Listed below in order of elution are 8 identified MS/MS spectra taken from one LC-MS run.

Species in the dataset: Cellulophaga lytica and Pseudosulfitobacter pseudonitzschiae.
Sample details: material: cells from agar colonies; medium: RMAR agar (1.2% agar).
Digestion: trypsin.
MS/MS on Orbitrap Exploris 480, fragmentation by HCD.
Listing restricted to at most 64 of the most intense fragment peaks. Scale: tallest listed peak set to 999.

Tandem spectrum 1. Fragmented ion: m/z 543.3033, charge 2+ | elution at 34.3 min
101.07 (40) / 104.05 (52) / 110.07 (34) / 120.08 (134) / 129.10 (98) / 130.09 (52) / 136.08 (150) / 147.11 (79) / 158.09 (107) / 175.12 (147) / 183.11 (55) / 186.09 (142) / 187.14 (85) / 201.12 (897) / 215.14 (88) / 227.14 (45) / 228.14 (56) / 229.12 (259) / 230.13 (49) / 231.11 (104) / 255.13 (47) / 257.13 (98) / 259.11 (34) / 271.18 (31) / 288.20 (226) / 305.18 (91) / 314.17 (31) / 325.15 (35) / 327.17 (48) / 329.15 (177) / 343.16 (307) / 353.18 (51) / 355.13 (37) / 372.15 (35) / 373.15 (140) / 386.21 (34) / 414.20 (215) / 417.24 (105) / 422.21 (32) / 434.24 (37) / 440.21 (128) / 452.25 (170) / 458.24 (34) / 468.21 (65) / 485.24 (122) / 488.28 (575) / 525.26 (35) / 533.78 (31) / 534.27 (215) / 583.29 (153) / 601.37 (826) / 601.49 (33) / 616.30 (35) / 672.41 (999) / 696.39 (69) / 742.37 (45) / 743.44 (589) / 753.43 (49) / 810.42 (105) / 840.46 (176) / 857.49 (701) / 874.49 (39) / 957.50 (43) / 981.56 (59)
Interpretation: DLNAAIAELR - confident, 99%
Mass error: +4.0 ppm; Cleavages seen: 8 of 9; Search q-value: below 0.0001; Source protein: Chaperone protein ClpB (clpB, F0R9X4)
Annotated peaks:
101.07 (40) <none> / 104.05 (52) <none> / 110.07 (34) <none> / 120.08 (134) <none> / 129.10 (98) <none> / 130.09 (52) <none> / 136.08 (150) <none> / 147.11 (79) <none> / 158.09 (107) <y1-NH3> / 175.12 (147) <y1> / 183.11 (55) <none> / 186.09 (142) <internal NA> / 187.14 (85) <none> / 201.12 (897) <a2> / 215.14 (88) <none> / 227.14 (45) <none> / 228.14 (56) <internal LN> / 229.12 (259) <b2> / 230.13 (49) <none> / 231.11 (104) <none> / 255.13 (47) <none> / 257.13 (98) <internal NAA> / 259.11 (34) <none> / 271.18 (31) <y2-NH3> / 288.20 (226) <y2> / 305.18 (91) <none> / 314.17 (31) <internal IAE> / 325.15 (35) <b3-H2O> / 327.17 (48) <none> / 329.15 (177) <none> / 343.16 (307) <b3> / 353.18 (51) <none> / 355.13 (37) <none> / 372.15 (35) <none> / 373.15 (140) <none> / 386.21 (34) <a4> / 414.20 (215) <b4> / 417.24 (105) <y3> / 422.21 (32) <none> / 434.24 (37) <none> / 440.21 (128) <none> / 452.25 (170) <none> / 458.24 (34) <none> / 468.21 (65) <none> / 485.24 (122) <b5> / 488.28 (575) <y4> / 525.26 (35) <none> / 533.78 (31) <none> / 534.27 (215) <none> / 583.29 (153) <none> / 601.37 (826) <y5> / 601.49 (33) <none> / 616.30 (35) <none> / 672.41 (999) <y6> / 696.39 (69) <none> / 742.37 (45) <none> / 743.44 (589) <y7> / 753.43 (49) <none> / 810.42 (105) <none> / 840.46 (176) <y8-NH3> / 857.49 (701) <y8> / 874.49 (39) <none> / 957.50 (43) <none> / 981.56 (59) <none>
Probable second peptide in the scan: QFNLMFGTK/2 at m/z 543.28, with y1 (147.11) | y3 (305.18) | y4 (452.25) | y5 (583.29) | y7 (810.42)

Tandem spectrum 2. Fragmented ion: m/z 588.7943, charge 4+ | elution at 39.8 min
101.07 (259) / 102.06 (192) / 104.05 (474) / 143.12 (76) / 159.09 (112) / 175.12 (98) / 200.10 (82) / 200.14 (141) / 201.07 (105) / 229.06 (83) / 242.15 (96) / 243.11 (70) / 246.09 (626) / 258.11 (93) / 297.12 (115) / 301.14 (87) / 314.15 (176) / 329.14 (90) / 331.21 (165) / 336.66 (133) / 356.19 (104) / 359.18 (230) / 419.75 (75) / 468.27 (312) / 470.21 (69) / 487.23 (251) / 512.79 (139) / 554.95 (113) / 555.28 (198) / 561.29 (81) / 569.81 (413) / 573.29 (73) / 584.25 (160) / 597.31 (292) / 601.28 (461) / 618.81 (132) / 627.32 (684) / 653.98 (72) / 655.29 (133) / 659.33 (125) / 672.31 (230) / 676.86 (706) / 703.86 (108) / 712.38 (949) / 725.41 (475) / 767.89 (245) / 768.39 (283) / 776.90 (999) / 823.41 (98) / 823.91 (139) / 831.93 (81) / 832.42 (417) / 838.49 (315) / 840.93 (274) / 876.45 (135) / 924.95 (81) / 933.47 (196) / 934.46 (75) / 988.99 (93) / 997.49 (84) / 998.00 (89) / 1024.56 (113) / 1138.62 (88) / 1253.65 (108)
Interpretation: MNIQNAQEAVDNWIKEHGVR - confident, 99%
Mass error: +1.7 ppm; Cleavages seen: 17 of 19; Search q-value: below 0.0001; Source protein: MazG nucleotide pyrophosphohydrolase (Celly_1992, F0RDQ3)
Annotated peaks:
101.07 (259) <imm(Q)> / 102.06 (192) <imm(E)> / 104.05 (474) <imm(M)> / 143.12 (76) <none> / 159.09 (112) <imm(W)> / 175.12 (98) <y1> / 200.10 (82) <internal AQ> / 200.14 (141) <none> / 201.07 (105) <none> / 229.06 (83) <b2-NH3> / 242.15 (96) <internal IQ> / 243.11 (70) <internal QN> / 246.09 (626) <b2> / 258.11 (93) <internal QE> / 297.12 (115) <none> / 301.14 (87) <none> / 314.15 (176) <internal QNA> / 329.14 (90) <internal AQE> / 331.21 (165) <y3> / 336.66 (133) <none> / 356.19 (104) <internal NIQ> / 359.18 (230) <b3> / 419.75 (75) <y7^2> / 468.27 (312) <y4> / 470.21 (69) <b4-NH3> / 487.23 (251) <b4> / 512.79 (139) <y8^2> / 554.95 (113) <none> / 555.28 (198) <none> / 561.29 (81) <y9-NH3^2> / 569.81 (413) <y9^2> / 573.29 (73) <none> / 584.25 (160) <b5-NH3> / 597.31 (292) <y5> / 601.28 (461) <b5> / 618.81 (132) <y10-NH3^2> / 627.32 (684) <y10^2> / 653.98 (72) <none> / 655.29 (133) <b6-NH3> / 659.33 (125) <none> / 672.31 (230) <b6> / 676.86 (706) <y11^2> / 703.86 (108) <y12-NH3^2> / 712.38 (949) <y12^2> / 725.41 (475) <y6> / 767.89 (245) <y13-H2O^2> / 768.39 (283) <y13-NH3^2> / 776.90 (999) <y13^2> / 823.41 (98) <none> / 823.91 (139) <none> / 831.93 (81) <none> / 832.42 (417) <y14-NH3^2> / 838.49 (315) <y7> / 840.93 (274) <y14^2> / 876.45 (135) <y15^2> / 924.95 (81) <y16-NH3^2> / 933.47 (196) <y16^2> / 934.46 (75) <none> / 988.99 (93) <y17-NH3^2> / 997.49 (84) <y17^2> / 998.00 (89) <none> / 1024.56 (113) <y8> / 1138.62 (88) <y9> / 1253.65 (108) <y10>

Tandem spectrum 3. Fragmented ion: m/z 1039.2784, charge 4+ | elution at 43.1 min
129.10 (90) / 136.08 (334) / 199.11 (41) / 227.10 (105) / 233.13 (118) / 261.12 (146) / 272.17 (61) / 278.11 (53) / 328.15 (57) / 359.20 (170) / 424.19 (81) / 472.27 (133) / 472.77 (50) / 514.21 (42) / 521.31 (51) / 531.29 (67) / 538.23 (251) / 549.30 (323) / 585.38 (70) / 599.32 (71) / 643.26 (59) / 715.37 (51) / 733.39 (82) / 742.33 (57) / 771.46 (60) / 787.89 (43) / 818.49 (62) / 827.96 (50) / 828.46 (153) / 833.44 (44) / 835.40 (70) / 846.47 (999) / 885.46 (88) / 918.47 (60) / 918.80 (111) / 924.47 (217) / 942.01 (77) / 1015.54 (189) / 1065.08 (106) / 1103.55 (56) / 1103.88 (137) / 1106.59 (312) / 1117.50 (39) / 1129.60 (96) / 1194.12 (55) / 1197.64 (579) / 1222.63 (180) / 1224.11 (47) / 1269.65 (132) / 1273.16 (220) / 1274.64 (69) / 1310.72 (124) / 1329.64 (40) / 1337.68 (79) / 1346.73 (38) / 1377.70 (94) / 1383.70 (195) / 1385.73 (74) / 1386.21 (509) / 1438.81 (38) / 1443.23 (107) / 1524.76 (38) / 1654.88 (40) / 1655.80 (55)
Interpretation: KGTYVPSIPYYNPETGEEVFIDSEKLPSNQWLISPR - confident, 99%
Mass error: +3.9 ppm; Cleavages seen: 23 of 35; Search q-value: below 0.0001; Source protein: TonB-dependent receptor plug (Celly_0308, F0RHN4)
Annotated peaks:
129.10 (90) <none> / 136.08 (334) <imm(Y)> / 199.11 (41) <internal PE-CO> / 227.10 (105) <internal PE> / 233.13 (118) <internal PY-CO> / 261.12 (146) <internal PY> / 272.17 (61) <y2> / 278.11 (53) <internal YN> / 328.15 (57) <internal PET> / 359.20 (170) <y3> / 424.19 (81) <internal PYY> / 472.27 (133) <none> / 472.77 (50) <none> / 514.21 (42) <internal PETGE> / 521.31 (51) <a5> / 531.29 (67) <b5-H2O> / 538.23 (251) <internal PYYN> / 549.30 (323) <b5> / 585.38 (70) <y5> / 599.32 (71) <y10^2> / 643.26 (59) <internal PETGEE> / 715.37 (51) <b7-H2O> / 733.39 (82) <b7> / 742.33 (57) <none> / 771.46 (60) <y6> / 787.89 (43) <none> / 818.49 (62) <none> / 827.96 (50) <y14^2> / 828.46 (153) <b8-H2O> / 833.44 (44) <none> / 835.40 (70) <none> / 846.47 (999) <b8> / 885.46 (88) <y15^2> / 918.47 (60) <none> / 918.80 (111) <none> / 924.47 (217) <y24^3> / 942.01 (77) <y16^2> / 1015.54 (189) <y17^2> / 1065.08 (106) <y18^2> / 1103.55 (56) <y28^3> / 1103.88 (137) <y28^3 M+1> / 1106.59 (312) <b10> / 1117.50 (39) <none> / 1129.60 (96) <y19^2> / 1194.12 (55) <y20^2> / 1197.64 (579) <y10> / 1222.63 (180) <y21^2> / 1224.11 (47) <none> / 1269.65 (132) <b11> / 1273.16 (220) <y22^2> / 1274.64 (69) <none> / 1310.72 (124) <y11> / 1329.64 (40) <none> / 1337.68 (79) <y23^2> / 1346.73 (38) <none> / 1377.70 (94) <y24-NH3^2> / 1383.70 (195) <b12> / 1385.73 (74) <none> / 1386.21 (509) <y24^2> / 1438.81 (38) <y12> / 1443.23 (107) <y25^2> / 1524.76 (38) <y26^2> / 1654.88 (40) <y14> / 1655.80 (55) <none>

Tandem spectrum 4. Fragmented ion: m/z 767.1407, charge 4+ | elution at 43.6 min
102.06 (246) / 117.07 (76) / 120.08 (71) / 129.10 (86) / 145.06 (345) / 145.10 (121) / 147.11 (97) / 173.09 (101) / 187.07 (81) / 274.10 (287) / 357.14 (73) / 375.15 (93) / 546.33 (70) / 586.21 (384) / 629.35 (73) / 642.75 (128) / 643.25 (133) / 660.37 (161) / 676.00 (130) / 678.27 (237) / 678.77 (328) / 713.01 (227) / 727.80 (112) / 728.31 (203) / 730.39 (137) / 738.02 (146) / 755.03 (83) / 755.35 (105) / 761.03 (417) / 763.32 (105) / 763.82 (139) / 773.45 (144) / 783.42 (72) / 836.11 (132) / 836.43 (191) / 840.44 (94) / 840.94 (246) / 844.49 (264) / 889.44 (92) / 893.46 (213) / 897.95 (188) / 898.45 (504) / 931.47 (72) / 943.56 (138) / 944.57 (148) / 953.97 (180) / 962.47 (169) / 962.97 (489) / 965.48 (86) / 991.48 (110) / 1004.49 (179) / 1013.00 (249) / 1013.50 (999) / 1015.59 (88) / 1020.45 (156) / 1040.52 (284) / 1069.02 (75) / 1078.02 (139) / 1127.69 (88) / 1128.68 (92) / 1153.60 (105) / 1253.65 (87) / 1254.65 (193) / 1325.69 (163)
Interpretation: ATTGTQPVWDKQDNVVATLFYTYYKR - fairly confident, 90%
Mass error: +1.4 ppm; Cleavages seen: 10 of 25; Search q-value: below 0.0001; Source protein: Peptidase S10 serine carboxypeptidase (Celly_3262, F0RF63)
Annotated peaks:
102.06 (246) <none> / 117.07 (76) <none> / 120.08 (71) <imm(F)> / 129.10 (86) <none> / 145.06 (345) <none> / 145.10 (121) <a2> / 147.11 (97) <none> / 173.09 (101) <b2> / 187.07 (81) <none> / 274.10 (287) <none> / 357.14 (73) <none> / 375.15 (93) <none> / 546.33 (70) <none> / 586.21 (384) <none> / 629.35 (73) <y4> / 642.75 (128) <none> / 643.25 (133) <none> / 660.37 (161) <none> / 676.00 (130) <none> / 678.27 (237) <none> / 678.77 (328) <none> / 713.01 (227) <none> / 727.80 (112) <none> / 728.31 (203) <none> / 730.39 (137) <y5> / 738.02 (146) <none> / 755.03 (83) <none> / 755.35 (105) <none> / 761.03 (417) <none> / 763.32 (105) <none> / 763.82 (139) <none> / 773.45 (144) <none> / 783.42 (72) <none> / 836.11 (132) <y20^3> / 836.43 (191) <none> / 840.44 (94) <none> / 840.94 (246) <none> / 844.49 (264) <none> / 889.44 (92) <none> / 893.46 (213) <y6> / 897.95 (188) <b17-NH3^2> / 898.45 (504) <none> / 931.47 (72) <y23^3> / 943.56 (138) <none> / 944.57 (148) <none> / 953.97 (180) <none> / 962.47 (169) <none> / 962.97 (489) <none> / 965.48 (86) <none> / 991.48 (110) <none> / 1004.49 (179) <none> / 1013.00 (249) <none> / 1013.50 (999) <b19^2> / 1015.59 (88) <none> / 1020.45 (156) <none> / 1040.52 (284) <y7> / 1069.02 (75) <none> / 1078.02 (139) <none> / 1127.69 (88) <none> / 1128.68 (92) <none> / 1153.60 (105) <y8> / 1253.65 (87) <y20^2> / 1254.65 (193) <y9> / 1325.69 (163) <y10>

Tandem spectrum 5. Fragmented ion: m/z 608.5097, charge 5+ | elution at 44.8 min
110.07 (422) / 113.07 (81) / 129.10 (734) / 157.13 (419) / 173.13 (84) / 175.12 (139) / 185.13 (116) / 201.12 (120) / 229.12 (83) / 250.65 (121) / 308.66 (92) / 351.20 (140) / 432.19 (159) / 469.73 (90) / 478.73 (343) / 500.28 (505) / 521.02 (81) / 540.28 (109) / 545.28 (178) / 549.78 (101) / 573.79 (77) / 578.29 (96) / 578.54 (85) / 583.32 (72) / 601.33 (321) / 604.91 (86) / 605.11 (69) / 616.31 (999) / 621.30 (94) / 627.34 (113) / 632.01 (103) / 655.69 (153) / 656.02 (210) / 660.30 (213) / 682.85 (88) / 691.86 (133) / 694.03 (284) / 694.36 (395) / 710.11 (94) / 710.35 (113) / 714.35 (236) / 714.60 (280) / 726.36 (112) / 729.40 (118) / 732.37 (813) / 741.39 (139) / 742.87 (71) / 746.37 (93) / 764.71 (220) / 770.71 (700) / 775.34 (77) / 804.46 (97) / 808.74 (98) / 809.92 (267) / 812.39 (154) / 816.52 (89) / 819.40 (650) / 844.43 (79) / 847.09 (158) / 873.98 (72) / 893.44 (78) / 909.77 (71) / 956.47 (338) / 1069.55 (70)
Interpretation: ALKGMDIDDDAFKHVEAIIHSMTPVER - confident, 99%
Mass error: +3.9 ppm; Cleavages seen: 19 of 26; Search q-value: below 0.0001; Source protein: Signal recognition particle protein (ffh, F0RF31)
Annotated peaks:
110.07 (422) <imm(H)> / 113.07 (81) <none> / 129.10 (734) <none> / 157.13 (419) <a2> / 173.13 (84) <none> / 175.12 (139) <y1> / 185.13 (116) <b2> / 201.12 (120) <internal DI-CO> / 229.12 (83) <internal DI> / 250.65 (121) <y4^2> / 308.66 (92) <b6^2> / 351.20 (140) <none> / 432.19 (159) <internal KGMD> / 469.73 (90) <y8-H2O^2> / 478.73 (343) <y8^2> / 500.28 (505) <y4> / 521.02 (81) <none> / 540.28 (109) <y14^3> / 545.28 (178) <none> / 549.78 (101) <none> / 573.79 (77) <none> / 578.29 (96) <none> / 578.54 (85) <none> / 583.32 (72) <y5-H2O> / 601.33 (321) <y5> / 604.91 (86) <prec-H2O^5> / 605.11 (69) <prec-NH3^5> / 616.31 (999) <b6> / 621.30 (94) <none> / 627.34 (113) <y11^2> / 632.01 (103) <y16^3> / 655.69 (153) <y17^3> / 656.02 (210) <y17^3 M+1> / 660.30 (213) <none> / 682.85 (88) <y12-H2O^2> / 691.86 (133) <y12^2> / 694.03 (284) <y18^3> / 694.36 (395) <y18^3 M+1> / 710.11 (94) <none> / 710.35 (113) <none> / 714.35 (236) <y6-H2O> / 714.60 (280) <none> / 726.36 (112) <none> / 729.40 (118) <b7> / 732.37 (813) <y6> / 741.39 (139) <y13^2> / 742.87 (71) <none> / 746.37 (93) <none> / 764.71 (220) <none> / 770.71 (700) <y20^3> / 775.34 (77) <none> / 804.46 (97) <none> / 808.74 (98) <none> / 809.92 (267) <y14^2> / 812.39 (154) <none> / 816.52 (89) <none> / 819.40 (650) <y7> / 844.43 (79) <b8> / 847.09 (158) <b23^3> / 873.98 (72) <y15^2> / 893.44 (78) <b16^2> / 909.77 (71) <none> / 956.47 (338) <y8> / 1069.55 (70) <y9>

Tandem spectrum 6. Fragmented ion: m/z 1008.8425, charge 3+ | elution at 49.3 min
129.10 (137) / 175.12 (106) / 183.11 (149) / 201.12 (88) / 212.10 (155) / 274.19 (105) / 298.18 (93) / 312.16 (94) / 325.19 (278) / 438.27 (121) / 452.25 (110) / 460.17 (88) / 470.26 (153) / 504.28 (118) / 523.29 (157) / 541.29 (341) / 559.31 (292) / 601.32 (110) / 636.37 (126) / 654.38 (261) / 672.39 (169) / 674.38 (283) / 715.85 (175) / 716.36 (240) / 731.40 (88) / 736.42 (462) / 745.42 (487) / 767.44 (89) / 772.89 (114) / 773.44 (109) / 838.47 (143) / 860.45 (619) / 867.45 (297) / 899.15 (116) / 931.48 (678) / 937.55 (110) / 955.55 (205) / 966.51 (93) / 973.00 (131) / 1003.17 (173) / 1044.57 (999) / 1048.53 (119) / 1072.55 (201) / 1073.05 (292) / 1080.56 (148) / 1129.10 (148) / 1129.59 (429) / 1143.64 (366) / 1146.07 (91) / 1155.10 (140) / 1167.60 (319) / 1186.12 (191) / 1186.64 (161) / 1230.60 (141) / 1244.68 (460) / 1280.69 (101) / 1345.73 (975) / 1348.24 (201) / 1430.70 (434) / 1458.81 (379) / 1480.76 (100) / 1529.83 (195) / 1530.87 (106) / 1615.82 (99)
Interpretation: NTDEEKSALELWKEALSNVMPHVEVR - fairly confident, 90%
Mass error: +1.1 ppm; Cleavages seen: 11 of 25; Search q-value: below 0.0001; Source protein: Small ribosomal subunit protein uS7 (rpsG, F0REY9)
Annotated peaks:
129.10 (137) <none> / 175.12 (106) <y1> / 183.11 (149) <none> / 201.12 (88) <none> / 212.10 (155) <none> / 274.19 (105) <y2> / 298.18 (93) <none> / 312.16 (94) <none> / 325.19 (278) <none> / 438.27 (121) <none> / 452.25 (110) <none> / 460.17 (88) <b4> / 470.26 (153) <none> / 504.28 (118) <none> / 523.29 (157) <none> / 541.29 (341) <none> / 559.31 (292) <none> / 601.32 (110) <none> / 636.37 (126) <none> / 654.38 (261) <none> / 672.39 (169) <none> / 674.38 (283) <none> / 715.85 (175) <none> / 716.36 (240) <none> / 731.40 (88) <none> / 736.42 (462) <y6> / 745.42 (487) <none> / 767.44 (89) <none> / 772.89 (114) <b13^2> / 773.44 (109) <none> / 838.47 (143) <none> / 860.45 (619) <none> / 867.45 (297) <y7> / 899.15 (116) <none> / 931.48 (678) <none> / 937.55 (110) <none> / 955.55 (205) <none> / 966.51 (93) <y8> / 973.00 (131) <none> / 1003.17 (173) <prec-NH3^3> / 1044.57 (999) <none> / 1048.53 (119) <none> / 1072.55 (201) <none> / 1073.05 (292) <none> / 1080.56 (148) <y9> / 1129.10 (148) <none> / 1129.59 (429) <none> / 1143.64 (366) <none> / 1146.07 (91) <y20-NH3^2> / 1155.10 (140) <none> / 1167.60 (319) <y10> / 1186.12 (191) <none> / 1186.64 (161) <none> / 1230.60 (141) <b11> / 1244.68 (460) <none> / 1280.69 (101) <y11> / 1345.73 (975) <none> / 1348.24 (201) <none> / 1430.70 (434) <none> / 1458.81 (379) <none> / 1480.76 (100) <y13> / 1529.83 (195) <none> / 1530.87 (106) <none> / 1615.82 (99) <none>

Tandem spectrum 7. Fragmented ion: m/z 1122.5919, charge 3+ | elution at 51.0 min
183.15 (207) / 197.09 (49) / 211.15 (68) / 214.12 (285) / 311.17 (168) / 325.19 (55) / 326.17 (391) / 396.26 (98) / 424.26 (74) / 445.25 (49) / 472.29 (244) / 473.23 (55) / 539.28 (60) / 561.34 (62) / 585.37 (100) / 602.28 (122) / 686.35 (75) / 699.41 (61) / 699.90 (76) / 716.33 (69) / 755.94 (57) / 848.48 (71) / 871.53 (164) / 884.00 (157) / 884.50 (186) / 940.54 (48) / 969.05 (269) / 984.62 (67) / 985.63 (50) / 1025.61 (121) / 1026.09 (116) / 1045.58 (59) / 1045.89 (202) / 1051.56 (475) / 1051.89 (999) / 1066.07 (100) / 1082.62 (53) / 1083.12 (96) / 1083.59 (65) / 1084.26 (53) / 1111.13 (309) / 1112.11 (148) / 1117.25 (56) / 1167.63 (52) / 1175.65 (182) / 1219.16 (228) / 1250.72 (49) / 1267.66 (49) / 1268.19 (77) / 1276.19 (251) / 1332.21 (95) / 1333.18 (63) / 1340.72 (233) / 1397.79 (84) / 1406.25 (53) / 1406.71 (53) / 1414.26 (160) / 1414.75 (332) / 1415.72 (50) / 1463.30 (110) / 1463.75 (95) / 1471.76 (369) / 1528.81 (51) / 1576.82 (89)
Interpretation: VNPIDFENSEGNLGIANAIFEHLSAKLPISR - confident, 99%
Mass error: +3.7 ppm; Cleavages seen: 23 of 30; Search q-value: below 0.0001; Source protein: Adenylosuccinate lyase (Celly_0145, F0RG20)
Annotated peaks:
183.15 (207) <internal PI-CO> / 197.09 (49) <b2-NH3> / 211.15 (68) <internal PI> / 214.12 (285) <b2> / 311.17 (168) <b3> / 325.19 (55) <internal NPI> / 326.17 (391) <internal PID> / 396.26 (98) <a4> / 424.26 (74) <b4> / 445.25 (49) <none> / 472.29 (244) <y4> / 473.23 (55) <none> / 539.28 (60) <b5> / 561.34 (62) <y10^2> / 585.37 (100) <y5> / 602.28 (122) <internal PIDFE> / 686.35 (75) <b6> / 699.41 (61) <y12^2> / 699.90 (76) <none> / 716.33 (69) <internal PIDFEN> / 755.94 (57) <y13^2> / 848.48 (71) <y15^2> / 871.53 (164) <y8> / 884.00 (157) <y16^2> / 884.50 (186) <y16^2 M+1> / 940.54 (48) <y17^2> / 969.05 (269) <y18^2> / 984.62 (67) <y9> / 985.63 (50) <none> / 1025.61 (121) <y19^2> / 1026.09 (116) <none> / 1045.58 (59) <none> / 1045.89 (202) <none> / 1051.56 (475) <y29^3> / 1051.89 (999) <y29^3 M+1> / 1066.07 (100) <none> / 1082.62 (53) <y20^2> / 1083.12 (96) <y20^2 M+1> / 1083.59 (65) <none> / 1084.26 (53) <none> / 1111.13 (309) <y21^2> / 1112.11 (148) <none> / 1117.25 (56) <none> / 1167.63 (52) <none> / 1175.65 (182) <y22^2> / 1219.16 (228) <y23^2> / 1250.72 (49) <y11> / 1267.66 (49) <y24-NH3^2> / 1268.19 (77) <none> / 1276.19 (251) <y24^2> / 1332.21 (95) <y25-NH3^2> / 1333.18 (63) <none> / 1340.72 (233) <y25^2> / 1397.79 (84) <y12> / 1406.25 (53) <none> / 1406.71 (53) <none> / 1414.26 (160) <y26^2> / 1414.75 (332) <y26^2 M+1> / 1415.72 (50) <none> / 1463.30 (110) <none> / 1463.75 (95) <none> / 1471.76 (369) <y27^2> / 1528.81 (51) <none> / 1576.82 (89) <y29^2>

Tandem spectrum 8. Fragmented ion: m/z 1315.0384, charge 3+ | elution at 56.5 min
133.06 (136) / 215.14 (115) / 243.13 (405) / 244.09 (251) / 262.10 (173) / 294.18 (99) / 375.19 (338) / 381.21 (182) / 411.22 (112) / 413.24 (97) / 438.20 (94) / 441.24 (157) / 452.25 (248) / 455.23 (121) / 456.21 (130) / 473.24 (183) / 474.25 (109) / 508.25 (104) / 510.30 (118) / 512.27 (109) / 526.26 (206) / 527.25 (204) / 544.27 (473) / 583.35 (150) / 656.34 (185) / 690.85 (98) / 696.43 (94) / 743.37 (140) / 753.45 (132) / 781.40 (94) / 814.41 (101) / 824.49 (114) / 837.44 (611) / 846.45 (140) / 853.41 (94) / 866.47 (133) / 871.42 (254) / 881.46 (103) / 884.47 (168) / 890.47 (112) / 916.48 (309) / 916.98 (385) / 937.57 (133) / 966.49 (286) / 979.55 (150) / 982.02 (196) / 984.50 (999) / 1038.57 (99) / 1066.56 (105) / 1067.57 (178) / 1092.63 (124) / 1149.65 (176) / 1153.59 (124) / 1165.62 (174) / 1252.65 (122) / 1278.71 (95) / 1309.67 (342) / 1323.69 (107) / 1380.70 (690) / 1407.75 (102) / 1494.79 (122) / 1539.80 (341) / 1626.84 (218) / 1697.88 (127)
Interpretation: QGSTVAPTEIPDIAPTISALLGIASPNGTTGKPIEAVLEN - fairly confident, 90%
Mass error: +2.4 ppm; Cleavages seen: 14 of 39; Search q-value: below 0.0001; Source protein: Type I phosphodiesterase/nucleotide pyrophosphatase (Celly_2080, F0REC6)
Annotated peaks:
133.06 (136) <y1> / 215.14 (115) <internal TI> / 243.13 (405) <internal EI> / 244.09 (251) <y2-H2O> / 262.10 (173) <y2> / 294.18 (99) <none> / 375.19 (338) <y3> / 381.21 (182) <none> / 411.22 (112) <internal PIEA> / 413.24 (97) <internal IEAV> / 438.20 (94) <none> / 441.24 (157) <internal PTEI> / 452.25 (248) <none> / 455.23 (121) <b5-H2O> / 456.21 (130) <b5-NH3> / 473.24 (183) <b5> / 474.25 (109) <y4> / 508.25 (104) <none> / 510.30 (118) <none> / 512.27 (109) <none> / 526.26 (206) <b6-H2O> / 527.25 (204) <b6-NH3> / 544.27 (473) <b6> / 583.35 (150) <internal PTISAL> / 656.34 (185) <none> / 690.85 (98) <none> / 696.43 (94) <none> / 743.37 (140) <none> / 753.45 (132) <none> / 781.40 (94) <none> / 814.41 (101) <none> / 824.49 (114) <none> / 837.44 (611) <none> / 846.45 (140) <none> / 853.41 (94) <b9-H2O> / 866.47 (133) <none> / 871.42 (254) <b9> / 881.46 (103) <none> / 884.47 (168) <y8> / 890.47 (112) <none> / 916.48 (309) <none> / 916.98 (385) <none> / 937.57 (133) <none> / 966.49 (286) <b10-H2O> / 979.55 (150) <none> / 982.02 (196) <y20-H2O^2> / 984.50 (999) <b10> / 1038.57 (99) <y21-H2O^2> / 1066.56 (105) <none> / 1067.57 (178) <none> / 1092.63 (124) <none> / 1149.65 (176) <none> / 1153.59 (124) <none> / 1165.62 (174) <none> / 1252.65 (122) <none> / 1278.71 (95) <none> / 1309.67 (342) <b13> / 1323.69 (107) <none> / 1380.70 (690) <b14> / 1407.75 (102) <none> / 1494.79 (122) <none> / 1539.80 (341) <y15> / 1626.84 (218) <y16> / 1697.88 (127) <y17>